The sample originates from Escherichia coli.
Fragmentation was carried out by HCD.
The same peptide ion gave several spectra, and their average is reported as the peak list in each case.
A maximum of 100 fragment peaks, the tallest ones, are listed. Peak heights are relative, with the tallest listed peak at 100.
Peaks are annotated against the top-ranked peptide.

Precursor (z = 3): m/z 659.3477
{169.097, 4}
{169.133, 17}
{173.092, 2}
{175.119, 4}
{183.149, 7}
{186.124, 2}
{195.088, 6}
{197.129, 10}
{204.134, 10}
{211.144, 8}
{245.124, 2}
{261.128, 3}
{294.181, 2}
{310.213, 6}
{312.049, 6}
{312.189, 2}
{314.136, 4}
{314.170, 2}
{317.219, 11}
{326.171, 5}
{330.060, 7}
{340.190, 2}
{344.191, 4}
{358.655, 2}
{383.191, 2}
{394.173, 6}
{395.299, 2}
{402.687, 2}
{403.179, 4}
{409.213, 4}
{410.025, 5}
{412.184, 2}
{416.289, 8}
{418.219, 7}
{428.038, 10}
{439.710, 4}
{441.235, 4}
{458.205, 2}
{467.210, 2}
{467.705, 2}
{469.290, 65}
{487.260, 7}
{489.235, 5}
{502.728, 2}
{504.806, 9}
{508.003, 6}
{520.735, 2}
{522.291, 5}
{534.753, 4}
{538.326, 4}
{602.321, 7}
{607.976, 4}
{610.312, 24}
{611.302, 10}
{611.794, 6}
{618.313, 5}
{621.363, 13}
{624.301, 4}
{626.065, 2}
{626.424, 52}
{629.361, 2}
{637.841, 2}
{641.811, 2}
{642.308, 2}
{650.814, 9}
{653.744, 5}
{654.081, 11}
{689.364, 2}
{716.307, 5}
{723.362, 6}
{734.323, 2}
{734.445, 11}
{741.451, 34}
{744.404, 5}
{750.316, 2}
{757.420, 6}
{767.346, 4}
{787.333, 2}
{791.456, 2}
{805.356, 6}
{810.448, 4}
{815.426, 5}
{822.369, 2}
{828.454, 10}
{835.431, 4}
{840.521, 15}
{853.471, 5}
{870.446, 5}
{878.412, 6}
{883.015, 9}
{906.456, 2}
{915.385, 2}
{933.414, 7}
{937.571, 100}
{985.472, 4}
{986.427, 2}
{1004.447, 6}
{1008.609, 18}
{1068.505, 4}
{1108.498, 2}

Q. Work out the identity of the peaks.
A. y2 at 204.134; y3 at 317.219; y4 at 416.289; y6 at 626.424; y7 at 741.451; y8 at 840.521; y9 at 937.571; y9++ at 469.290; y10 at 1008.609; y10++ at 504.806; y2-H2O at 186.124; b4-NH3 at 458.205; b8-H3PO4 at 870.446; b17-H2O++ at 906.456; int(AP) at 169.097; int(PV-CO) at 169.133; int(PI-CO) at 183.149; int(PV) at 197.129; int(PI) at 211.144; int(PIV) at 310.213; int(DPI) at 326.171; int(SKQ) at 344.191; int(APVD) at 383.191; int(PVDP) at 409.213; int(PVDPI) at 522.291; int(PVDPIV) at 621.363

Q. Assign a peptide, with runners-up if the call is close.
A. MSKQLT(ph)AQAPVDPIVLGK
Assignment confidence: 95%
Alternatives: MS(ph)KQLTAQAPVDPIVLGK 5%
The doubt is over which residue is modified.

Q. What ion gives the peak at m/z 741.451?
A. For m/z 741.451, the assignment is y7: the last 7 residues (DPIVLGK), charge 1+.

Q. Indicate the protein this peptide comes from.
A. Ribosome maturation factor RimM (rimM, P0A7X6), residues 1 to 18.